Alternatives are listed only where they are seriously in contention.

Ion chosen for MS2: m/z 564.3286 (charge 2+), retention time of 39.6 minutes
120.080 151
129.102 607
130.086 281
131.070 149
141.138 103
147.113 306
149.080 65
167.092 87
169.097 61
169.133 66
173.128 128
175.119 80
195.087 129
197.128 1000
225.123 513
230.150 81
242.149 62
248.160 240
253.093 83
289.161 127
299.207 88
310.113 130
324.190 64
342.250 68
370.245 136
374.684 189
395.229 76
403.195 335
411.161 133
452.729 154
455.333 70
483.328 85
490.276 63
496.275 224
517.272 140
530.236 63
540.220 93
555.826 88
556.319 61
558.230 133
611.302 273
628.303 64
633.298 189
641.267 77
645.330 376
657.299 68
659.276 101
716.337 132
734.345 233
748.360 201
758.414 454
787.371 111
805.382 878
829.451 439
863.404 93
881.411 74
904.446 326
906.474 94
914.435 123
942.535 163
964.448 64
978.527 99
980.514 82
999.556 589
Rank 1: KGLAIQVEGGR (confidence 99%)
PTMs: none
Mass error: -2.8 ppm
Cleavages seen: 8 of 10
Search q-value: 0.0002
Organism: Marchantia polymorpha
Fragment assignments: 175.119 = y1 | 289.161 = y3 | 517.272 = y5 | 645.330 = y6 | 758.414 = y7 | 829.451 = y8 | 942.535 = y9 | 999.556 = y10 | 299.207 = b3 | 370.245 = b4 | 483.328 = b5 | 628.303 = y6-NH3 | 169.097 = b2-NH3 | 342.250 = a4 | 455.333 = a5 | 242.149 = GLA internal

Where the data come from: The sample was sourced from Marchantia polymorpha. Digestion protease: trypsin. Fragmentation by HCD; spectra measured on Orbitrap Exploris 480.